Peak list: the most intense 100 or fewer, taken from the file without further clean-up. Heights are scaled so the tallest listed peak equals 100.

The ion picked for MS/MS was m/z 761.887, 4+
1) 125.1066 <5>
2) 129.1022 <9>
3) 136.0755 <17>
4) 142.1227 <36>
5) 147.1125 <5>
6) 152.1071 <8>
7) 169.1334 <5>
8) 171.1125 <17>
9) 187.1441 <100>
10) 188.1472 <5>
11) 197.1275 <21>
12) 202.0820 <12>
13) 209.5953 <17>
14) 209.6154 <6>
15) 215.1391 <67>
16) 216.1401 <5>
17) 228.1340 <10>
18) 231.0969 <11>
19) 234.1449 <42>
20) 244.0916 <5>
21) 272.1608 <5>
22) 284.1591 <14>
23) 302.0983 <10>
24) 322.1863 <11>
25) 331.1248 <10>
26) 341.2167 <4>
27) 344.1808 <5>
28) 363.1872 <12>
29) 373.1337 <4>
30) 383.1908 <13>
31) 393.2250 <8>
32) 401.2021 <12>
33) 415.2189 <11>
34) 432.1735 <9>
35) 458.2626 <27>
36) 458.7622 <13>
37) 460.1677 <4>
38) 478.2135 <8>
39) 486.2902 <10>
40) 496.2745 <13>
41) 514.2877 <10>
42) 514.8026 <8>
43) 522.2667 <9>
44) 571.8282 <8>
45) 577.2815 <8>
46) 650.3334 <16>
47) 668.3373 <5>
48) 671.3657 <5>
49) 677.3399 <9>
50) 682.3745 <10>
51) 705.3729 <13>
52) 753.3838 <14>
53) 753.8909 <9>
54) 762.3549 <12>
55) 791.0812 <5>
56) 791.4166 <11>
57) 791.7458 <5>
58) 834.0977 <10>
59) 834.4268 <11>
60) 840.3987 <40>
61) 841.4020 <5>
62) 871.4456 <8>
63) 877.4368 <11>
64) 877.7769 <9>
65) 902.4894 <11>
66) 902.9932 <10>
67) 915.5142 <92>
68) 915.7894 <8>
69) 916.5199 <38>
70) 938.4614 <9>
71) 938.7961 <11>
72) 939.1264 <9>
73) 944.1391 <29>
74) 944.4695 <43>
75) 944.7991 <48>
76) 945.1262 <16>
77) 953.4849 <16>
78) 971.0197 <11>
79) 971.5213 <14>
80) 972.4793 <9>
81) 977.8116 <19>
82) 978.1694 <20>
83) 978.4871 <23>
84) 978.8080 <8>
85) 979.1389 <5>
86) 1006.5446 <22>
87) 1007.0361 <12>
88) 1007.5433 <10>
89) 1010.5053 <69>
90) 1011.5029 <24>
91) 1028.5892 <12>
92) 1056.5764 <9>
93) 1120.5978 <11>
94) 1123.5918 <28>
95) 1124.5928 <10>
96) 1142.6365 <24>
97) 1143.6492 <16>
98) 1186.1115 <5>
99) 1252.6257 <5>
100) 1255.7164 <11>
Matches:
* ITSNEEMEVAHSGQYLLNLPIKVDESK, confident
Formula: C132H214N34O46S
Calculated mass: 3043.5172 Da
Bond coverage: 18 of 26
Identified fragments: 187.14 a2, 915.51 y8, 215.14 b2, 944.80 y25+++ 2nd isotope, 944.47 y25+++ isotope, 234.14 y2, 916.52 y8 isotope, 944.14 y25+++, 458.26 y8++, 1142.64 y10, 1006.54 y18++, 197.13 b2-H2O, 977.81 y26+++, 171.11 internal-VA, 136.08 immonium Y, 945.13 y25+++ 3rd isotope, 1143.65 y10 isotope, 971.52 y17++ isotope, 284.16 b3-H2O, 705.37 y6, 458.76 y8++ isotope, 202.08 internal-SN, 1028.59 y9, 363.19 y3, 971.02 y17++, 231.10 y4-NH3++, 791.42 y21+++ isotope, 1120.60 y20++, 1255.72 y11, 902.49 y16++, 834.43 y22+++ isotope, 331.12 internal-SNE, 682.37 internal-PIKVDE, 902.99 y16++ isotope, 834.10 y22+++, 228.13 internal-LN, 129.10 y1-H2O, 432.17 internal-TSNE, 577.28 y5, 478.21 y4, 514.80 y9++, 571.83 y10++, 216.14 b2 isotope, 188.15 a2 isotope, 244.09 internal-NE, 147.11 y1, 671.37 y18+++, 791.75 y21+++ 2nd isotope, 1186.11 y21++, 344.18 y6-H2O++, 791.08 y21+++, 373.13 internal-NEE, 341.22 internal-LLN, 460.17 internal-SNEE

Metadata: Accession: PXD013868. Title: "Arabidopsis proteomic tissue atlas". Biological source: Arabidopsis thaliana. Proteins were digested with trypsin. The mass spectrometer used was Q Exactive HF, with HCD as the fragmentation method.